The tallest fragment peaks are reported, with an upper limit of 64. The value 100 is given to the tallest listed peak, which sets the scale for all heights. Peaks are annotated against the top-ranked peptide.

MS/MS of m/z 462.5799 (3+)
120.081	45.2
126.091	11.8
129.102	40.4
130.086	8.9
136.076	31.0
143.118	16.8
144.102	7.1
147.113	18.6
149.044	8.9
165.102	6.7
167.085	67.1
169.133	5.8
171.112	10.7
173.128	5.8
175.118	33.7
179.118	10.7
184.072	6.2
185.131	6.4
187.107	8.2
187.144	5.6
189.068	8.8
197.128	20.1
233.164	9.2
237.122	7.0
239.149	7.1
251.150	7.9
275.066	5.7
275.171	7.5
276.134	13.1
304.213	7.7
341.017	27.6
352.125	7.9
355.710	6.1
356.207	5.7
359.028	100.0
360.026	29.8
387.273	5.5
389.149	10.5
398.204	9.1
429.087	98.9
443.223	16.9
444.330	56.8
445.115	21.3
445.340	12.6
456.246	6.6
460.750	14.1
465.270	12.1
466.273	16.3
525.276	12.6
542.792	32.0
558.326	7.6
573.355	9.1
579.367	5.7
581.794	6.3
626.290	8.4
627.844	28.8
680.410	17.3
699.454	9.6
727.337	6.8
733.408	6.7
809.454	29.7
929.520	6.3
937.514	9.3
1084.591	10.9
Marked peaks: {"imm(F)": 120.081, "imm(Y)": 136.076, "y_1": 175.118, "b_2": 189.068, "y_7-NH3++": 460.750, "y_3": 466.273, "y_8++": 542.792, "y_4": 579.367, "y_10++": 627.844, "y_5": 680.410, "y_6": 809.454, "y_7": 937.514, "y_8": 1084.591}
Top hit: MGIFQETLYKR
Confidence in the match: 99%
Precursor error: +0.4 ppm | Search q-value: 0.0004 | Precursor neutral mass: 1384.718 Da | Residues whose order the peaks leave open: Y9-K10

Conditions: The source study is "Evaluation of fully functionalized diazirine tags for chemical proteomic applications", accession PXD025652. The sample under study is from Homo sapiens. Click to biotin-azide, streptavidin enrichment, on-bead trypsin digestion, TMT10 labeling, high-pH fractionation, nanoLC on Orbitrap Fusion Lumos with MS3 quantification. Peptides were generated by digestion with trypsin. Setup: Orbitrap Fusion Lumos, HCD.